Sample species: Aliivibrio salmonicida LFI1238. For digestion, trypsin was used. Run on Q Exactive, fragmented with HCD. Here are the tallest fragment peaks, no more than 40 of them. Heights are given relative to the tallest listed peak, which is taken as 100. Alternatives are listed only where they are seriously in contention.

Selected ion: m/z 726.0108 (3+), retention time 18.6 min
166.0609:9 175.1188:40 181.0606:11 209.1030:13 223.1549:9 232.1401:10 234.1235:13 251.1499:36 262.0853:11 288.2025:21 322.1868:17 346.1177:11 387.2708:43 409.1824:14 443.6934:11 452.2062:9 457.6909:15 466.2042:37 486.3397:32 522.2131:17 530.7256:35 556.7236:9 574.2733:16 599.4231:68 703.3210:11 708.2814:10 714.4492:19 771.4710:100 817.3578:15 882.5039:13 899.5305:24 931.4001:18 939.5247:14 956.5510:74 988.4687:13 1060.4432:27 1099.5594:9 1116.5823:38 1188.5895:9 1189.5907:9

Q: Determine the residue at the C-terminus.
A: Arginine, R.

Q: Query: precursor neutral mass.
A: 2175.011 Da, the result of (m/z minus 1.00728) times 3.

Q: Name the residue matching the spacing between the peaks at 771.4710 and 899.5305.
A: Gap of 128.0595 observed, consistent with residue mass 128.0586 for glutamine (Q).

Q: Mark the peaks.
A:
mz,ion
175.12,y1 +R
288.20,y2 +I
387.27,y3 +V
486.34,y4 +V
599.42,y5 +L
714.45,y6 +D
771.47,y7 +G
899.53,y8 +Q
956.55,y9 +G
1116.58,y10 +C[Carbamidomethyl]
251.15,b2 +LH
322.19,b3 +A
574.27,b5 +HD
703.32,b6 +E
817.36,b7 +N
409.18,b7^2
931.40,b8 +N
466.20,b8^2
1060.44,b9 +E
530.73,b9^2
882.50,y8-17
939.52,y9-17
1099.56,y10-17
457.69,b8-17^2
522.21,b9-17^2
223.15,a2
209.10,HA internal
346.12,C[Carbamidomethyl]GQ internal

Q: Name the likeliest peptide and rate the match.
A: LHAHDENNEC[Carbamidomethyl]GQGDLVVIR
How sure: 0.99
Next best: none

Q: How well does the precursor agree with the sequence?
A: m/z (calc) = 726.0115; error = -1.0 ppm.